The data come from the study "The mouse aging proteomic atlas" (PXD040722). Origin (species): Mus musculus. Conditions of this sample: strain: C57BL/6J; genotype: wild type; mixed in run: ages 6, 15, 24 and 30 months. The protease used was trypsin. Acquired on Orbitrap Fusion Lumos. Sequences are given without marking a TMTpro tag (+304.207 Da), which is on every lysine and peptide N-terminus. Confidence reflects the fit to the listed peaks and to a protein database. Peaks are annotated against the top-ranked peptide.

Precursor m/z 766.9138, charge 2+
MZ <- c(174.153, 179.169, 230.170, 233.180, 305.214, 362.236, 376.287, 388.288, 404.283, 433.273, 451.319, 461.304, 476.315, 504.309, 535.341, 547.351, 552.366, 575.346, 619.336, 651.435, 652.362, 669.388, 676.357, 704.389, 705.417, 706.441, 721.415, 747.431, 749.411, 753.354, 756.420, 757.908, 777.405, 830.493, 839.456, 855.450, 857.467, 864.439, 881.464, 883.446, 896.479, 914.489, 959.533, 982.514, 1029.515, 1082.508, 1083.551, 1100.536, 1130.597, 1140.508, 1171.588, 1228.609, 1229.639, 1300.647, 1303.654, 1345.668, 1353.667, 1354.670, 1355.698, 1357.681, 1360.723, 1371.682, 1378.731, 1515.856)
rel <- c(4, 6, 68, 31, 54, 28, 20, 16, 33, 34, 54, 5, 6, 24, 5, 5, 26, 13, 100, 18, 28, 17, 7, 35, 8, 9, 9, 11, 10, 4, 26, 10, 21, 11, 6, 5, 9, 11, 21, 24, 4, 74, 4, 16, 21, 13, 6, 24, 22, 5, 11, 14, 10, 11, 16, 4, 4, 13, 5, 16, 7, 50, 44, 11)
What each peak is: 451.319 = y1 +K; 669.388 = y2 +W[Dioxidation]; 756.420 = y3 +S; 433.273 = b1 +Q; 777.405 = b4 +QSE; 864.439 = b5 +S; 1082.508 = b6 +W[Dioxidation]; 652.362 = y2-NH3; 749.411 = a4; 757.908 = precursor-H2O^2; 305.214 = cleaved tag
First choice: QQSESW[Dioxidation]K [probable, 90%]
Explained intensity: 22%
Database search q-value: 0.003
Stretches of unproven order: Q2-E4